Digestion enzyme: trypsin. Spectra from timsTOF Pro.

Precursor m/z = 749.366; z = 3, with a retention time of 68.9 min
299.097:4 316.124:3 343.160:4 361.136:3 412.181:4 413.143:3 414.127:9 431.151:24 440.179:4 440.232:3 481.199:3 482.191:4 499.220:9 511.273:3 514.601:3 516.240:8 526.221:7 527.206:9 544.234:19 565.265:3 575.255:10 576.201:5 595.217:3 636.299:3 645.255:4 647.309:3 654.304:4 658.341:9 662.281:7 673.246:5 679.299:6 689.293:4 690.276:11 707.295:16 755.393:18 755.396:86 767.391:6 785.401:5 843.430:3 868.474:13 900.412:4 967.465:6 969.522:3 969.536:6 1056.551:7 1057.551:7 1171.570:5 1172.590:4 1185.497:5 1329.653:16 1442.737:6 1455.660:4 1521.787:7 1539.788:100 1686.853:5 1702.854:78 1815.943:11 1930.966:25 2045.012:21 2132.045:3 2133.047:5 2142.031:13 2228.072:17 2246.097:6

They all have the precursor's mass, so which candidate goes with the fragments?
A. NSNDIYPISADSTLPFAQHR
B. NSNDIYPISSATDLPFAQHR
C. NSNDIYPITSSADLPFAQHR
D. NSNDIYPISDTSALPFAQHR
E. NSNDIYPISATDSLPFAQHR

Which one? A, NSNDIYPISADSTLPFAQHR.

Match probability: 99%
Assignments: 440.232 (y3), 511.273 (y4), 658.341 (y5), 755.396 (y6), 868.474 (y7), 969.522 (y8), 1056.551 (y9), 1171.570 (y10), 1329.653 (y12), 1442.737 (y13), 1539.788 (y14), 1702.854 (y15), 1815.943 (y16), 1930.966 (y17), 2045.012 (y18), 2132.045 (y19), 316.124 (b3), 431.151 (b4), 544.234 (b5), 707.295 (b6), 1521.787 (y14-H2O), 299.097 (b3-NH3), 413.143 (b4-H2O), 414.127 (b4-NH3), 526.221 (b5-H2O), 527.206 (b5-NH3), 689.293 (b6-H2O), 690.276 (b6-NH3), 900.412 (b8-NH3), 516.240 (a5), 679.299 (a6), 343.160 (int NDI), 361.136 (int SADS), 1057.551 (y9 isotope), 2133.047 (y19 isotope)